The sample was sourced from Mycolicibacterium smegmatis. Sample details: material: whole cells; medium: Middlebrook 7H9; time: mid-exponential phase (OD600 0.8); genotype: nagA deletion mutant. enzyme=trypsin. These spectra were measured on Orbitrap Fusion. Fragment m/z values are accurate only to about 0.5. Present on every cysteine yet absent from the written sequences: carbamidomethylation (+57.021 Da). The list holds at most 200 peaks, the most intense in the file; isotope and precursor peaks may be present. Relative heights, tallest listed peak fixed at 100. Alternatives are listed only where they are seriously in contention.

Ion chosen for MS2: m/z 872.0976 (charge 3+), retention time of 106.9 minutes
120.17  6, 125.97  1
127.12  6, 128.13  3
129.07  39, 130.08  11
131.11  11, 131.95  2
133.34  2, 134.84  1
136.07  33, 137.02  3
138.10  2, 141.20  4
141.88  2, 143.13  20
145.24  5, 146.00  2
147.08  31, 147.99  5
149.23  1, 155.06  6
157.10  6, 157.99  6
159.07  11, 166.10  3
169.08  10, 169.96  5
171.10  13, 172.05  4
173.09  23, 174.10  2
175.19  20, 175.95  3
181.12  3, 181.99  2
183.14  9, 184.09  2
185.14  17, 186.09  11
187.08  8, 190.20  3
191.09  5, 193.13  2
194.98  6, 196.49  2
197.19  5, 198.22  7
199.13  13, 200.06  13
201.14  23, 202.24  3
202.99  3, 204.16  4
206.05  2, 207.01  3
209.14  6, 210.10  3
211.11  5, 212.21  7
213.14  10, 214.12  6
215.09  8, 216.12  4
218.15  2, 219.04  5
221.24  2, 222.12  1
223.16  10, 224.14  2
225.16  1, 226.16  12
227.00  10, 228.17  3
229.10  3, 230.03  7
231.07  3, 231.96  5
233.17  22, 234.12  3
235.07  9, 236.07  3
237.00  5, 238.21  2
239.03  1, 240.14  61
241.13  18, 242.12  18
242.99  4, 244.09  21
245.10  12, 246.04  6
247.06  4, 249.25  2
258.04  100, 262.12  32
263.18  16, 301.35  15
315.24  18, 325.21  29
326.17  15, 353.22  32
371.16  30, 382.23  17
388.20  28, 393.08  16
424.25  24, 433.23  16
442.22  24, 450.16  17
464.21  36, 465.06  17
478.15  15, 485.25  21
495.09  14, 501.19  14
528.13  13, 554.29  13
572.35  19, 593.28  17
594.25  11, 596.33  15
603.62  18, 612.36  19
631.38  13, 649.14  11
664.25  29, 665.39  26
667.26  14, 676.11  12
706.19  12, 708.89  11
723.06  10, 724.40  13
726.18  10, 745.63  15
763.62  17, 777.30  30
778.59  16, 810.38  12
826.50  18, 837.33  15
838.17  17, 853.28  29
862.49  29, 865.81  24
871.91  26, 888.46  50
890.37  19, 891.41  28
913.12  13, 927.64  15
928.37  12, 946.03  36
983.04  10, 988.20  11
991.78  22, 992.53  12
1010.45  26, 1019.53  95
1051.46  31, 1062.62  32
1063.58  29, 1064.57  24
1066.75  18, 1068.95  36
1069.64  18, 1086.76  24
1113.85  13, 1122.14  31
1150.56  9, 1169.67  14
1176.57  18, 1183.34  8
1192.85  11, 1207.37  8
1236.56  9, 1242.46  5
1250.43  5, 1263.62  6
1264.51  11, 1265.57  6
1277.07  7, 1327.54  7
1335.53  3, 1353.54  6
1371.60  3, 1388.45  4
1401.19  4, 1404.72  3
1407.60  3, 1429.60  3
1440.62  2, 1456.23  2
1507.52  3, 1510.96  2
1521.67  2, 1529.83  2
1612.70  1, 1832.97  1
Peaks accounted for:
immonium F: 120.17
immonium Y: 136.07
b_2: 143.13
y_2^2: 166.10
y_1: 175.19
b_4: 315.24
y_6^2: 382.23
y_3: 388.20
b_5: 478.15
y_4-H2O: 485.25
y_10^2: 596.33
y_13^2: 723.06
b_7: 724.40
y_6: 763.62
y_15^2: 838.17
y_16^2: 888.46
y_17^2: 946.03
b_19^2: 983.04
y_18^2: 1019.53
b_10-H2O: 1051.46
y_19^2: 1068.95
y_20^2: 1150.56
y_22^2: 1236.56
Interpretation: AAGDYVFDTETGPVSLLDLFDGRR, 0.99
Calculated mass: 2613.2711 Da
Precursor error: -0.0 ppm
Cleavages seen: 14 of 23
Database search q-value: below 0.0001
Source protein: CalU12 protein (MSMEG_4966, A0R229)
Location: 51-74
Protein's organism: Mycolicibacterium smegmatis
Neutral mass: 2613.271 Da